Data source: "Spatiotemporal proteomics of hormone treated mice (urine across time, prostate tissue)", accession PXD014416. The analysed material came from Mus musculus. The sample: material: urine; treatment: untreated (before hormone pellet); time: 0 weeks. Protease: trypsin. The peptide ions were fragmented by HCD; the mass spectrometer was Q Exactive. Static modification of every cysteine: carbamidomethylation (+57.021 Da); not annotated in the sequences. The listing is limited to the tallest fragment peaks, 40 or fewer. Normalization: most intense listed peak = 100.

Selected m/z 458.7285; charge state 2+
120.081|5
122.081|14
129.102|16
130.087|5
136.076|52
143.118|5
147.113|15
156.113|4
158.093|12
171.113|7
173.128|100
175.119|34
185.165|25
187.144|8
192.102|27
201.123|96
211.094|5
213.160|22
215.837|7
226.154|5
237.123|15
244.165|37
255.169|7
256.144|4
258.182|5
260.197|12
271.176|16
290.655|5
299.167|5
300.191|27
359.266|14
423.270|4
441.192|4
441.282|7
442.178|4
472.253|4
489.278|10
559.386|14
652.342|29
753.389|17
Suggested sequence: YTYNTVR (very high, 99%)
Elemental formula: C41H61N11O13; Calculated mass: 915.4450 Da; Precursor error: -2.8 ppm; Cleavages seen: 4 of 6; From protein: Prolactin-inducible protein homolog (Pip, P02816); Observed mass: 915.442 Da; Termini: one end was not made by the enzyme
Peak identities:
  175.119 y1
  489.278 y4
  652.342 y5
  753.389 y6
  158.093 y1-NH3
  472.253 y4-NH3
  237.123 a2
  136.076 imm. Y